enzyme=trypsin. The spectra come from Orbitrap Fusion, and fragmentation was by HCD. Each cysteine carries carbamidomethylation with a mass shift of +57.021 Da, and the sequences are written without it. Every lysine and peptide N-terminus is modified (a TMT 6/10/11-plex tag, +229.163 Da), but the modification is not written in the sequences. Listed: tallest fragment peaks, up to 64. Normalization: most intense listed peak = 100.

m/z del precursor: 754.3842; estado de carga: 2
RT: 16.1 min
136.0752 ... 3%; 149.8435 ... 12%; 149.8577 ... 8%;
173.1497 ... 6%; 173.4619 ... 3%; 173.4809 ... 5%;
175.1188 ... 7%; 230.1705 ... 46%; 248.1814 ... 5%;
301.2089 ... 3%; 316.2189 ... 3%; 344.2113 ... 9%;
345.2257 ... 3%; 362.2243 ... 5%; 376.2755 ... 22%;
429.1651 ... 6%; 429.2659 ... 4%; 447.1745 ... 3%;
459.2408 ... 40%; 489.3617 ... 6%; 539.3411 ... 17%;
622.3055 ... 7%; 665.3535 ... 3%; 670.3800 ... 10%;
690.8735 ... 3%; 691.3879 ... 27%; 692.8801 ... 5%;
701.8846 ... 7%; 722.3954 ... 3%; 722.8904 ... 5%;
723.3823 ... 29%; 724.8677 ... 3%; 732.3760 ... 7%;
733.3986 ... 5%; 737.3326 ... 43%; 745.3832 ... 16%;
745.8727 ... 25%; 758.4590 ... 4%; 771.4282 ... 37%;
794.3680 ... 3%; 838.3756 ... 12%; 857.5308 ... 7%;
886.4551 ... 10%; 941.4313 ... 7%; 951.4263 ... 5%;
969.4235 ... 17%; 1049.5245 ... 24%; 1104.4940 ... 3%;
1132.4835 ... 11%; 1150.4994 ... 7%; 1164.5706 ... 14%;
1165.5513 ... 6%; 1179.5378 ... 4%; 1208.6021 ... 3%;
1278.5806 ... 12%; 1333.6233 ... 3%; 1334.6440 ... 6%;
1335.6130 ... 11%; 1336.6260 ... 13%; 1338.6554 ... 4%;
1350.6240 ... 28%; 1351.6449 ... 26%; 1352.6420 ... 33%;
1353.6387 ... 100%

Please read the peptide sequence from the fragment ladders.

Precursor m/z 754.3842, charge 2+, neutral mass 1506.754 Da.

The y series goes from the C-terminus, and its starting value is water plus a proton (19.018):
y1 376.2755: +357.2577 = K(+229.16)
y2 539.3411: +163.0656 = Y
y3 670.3800: +131.0389 = M
y4 771.4282: +101.0482 = T
y5 886.4551: +115.0269 = D
y6 1049.5245: +163.0694 = Y
MH+ - last y ion: 458.24 = a mass that would fit D + N, after taking off the terminal +229.16

The b-ion series, read from the N-terminus, with a start of 1.007 (one proton):
b1 344.2113: +343.2040 = N with the terminal +229.16
b2 459.2408: +115.0295 = D
b3 622.3055: +163.0647 = Y
b4 737.3326: +115.0271 = D
b5 838.3756: +101.0430 = T
b6 969.4235: +131.0479 = M
b7 1132.4835: +163.0600 = Y
Last b ion to MH+ minus water: 357.27 = K(+229.16)

Peptide matched to the spectrum: NDYDTMYK, computed mass 1506.743 Da.

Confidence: highly likely, 90%
Fragment matches:
  136.0752 immonium Y
  230.1705 cleaved tag
  316.2189 a(1)
  344.2113 b(1)
  376.2755 y(1)
  459.2408 b(2)
  539.3411 y(2)
  622.3055 b(3)
  670.3800 y(3)
  737.3326 b(4)
  745.3832 precursor-18(2+)
  745.8727 precursor-17(2+)
  771.4282 y(4)
  838.3756 b(5)
  886.4551 y(5)
  941.4313 a(6)
  969.4235 b(6)
  1049.5245 y(6)
  1104.4940 a(7)
  1132.4835 b(7)